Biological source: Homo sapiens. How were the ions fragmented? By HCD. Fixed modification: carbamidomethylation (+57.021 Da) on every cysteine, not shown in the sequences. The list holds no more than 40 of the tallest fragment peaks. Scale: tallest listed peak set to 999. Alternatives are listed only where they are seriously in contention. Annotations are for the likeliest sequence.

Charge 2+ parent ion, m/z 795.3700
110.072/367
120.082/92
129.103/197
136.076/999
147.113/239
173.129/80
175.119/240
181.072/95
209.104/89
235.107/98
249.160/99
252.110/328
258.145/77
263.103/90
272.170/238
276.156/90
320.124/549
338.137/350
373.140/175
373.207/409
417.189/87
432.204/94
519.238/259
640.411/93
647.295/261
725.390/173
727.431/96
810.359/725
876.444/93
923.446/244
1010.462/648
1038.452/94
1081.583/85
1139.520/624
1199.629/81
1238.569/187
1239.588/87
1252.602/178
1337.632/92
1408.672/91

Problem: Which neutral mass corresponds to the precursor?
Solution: With 1.00728 as the proton mass, (m/z − 1.00728) × 2 = 1588.725 Da.

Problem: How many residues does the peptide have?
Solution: Peptide length = 13 residues.

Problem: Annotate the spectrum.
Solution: 175.12 y1+; 272.17 y2+; 432.20 y3+; 519.24 y4+; 647.30 y5+; 810.36 y6+; 923.45 y7+; 1139.52 y9+; 1252.60 y10+; 338.14 b3+; 320.12 b3-H2O+; 136.08 imm(Y)

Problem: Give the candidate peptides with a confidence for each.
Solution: SSYLESLYQSCPR [confident]

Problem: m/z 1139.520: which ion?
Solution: m/z 1139.520 is identified as y9+, representing the last 9 residues (ESLYQSCPR), charge 1+.

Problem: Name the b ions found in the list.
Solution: b3.

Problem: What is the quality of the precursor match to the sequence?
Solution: The computed m/z is 795.3669; the error is therefore +4.0 ppm.

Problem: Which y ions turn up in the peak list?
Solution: y1, y2, y3, y4, y5, y6, y7, y9 and y10.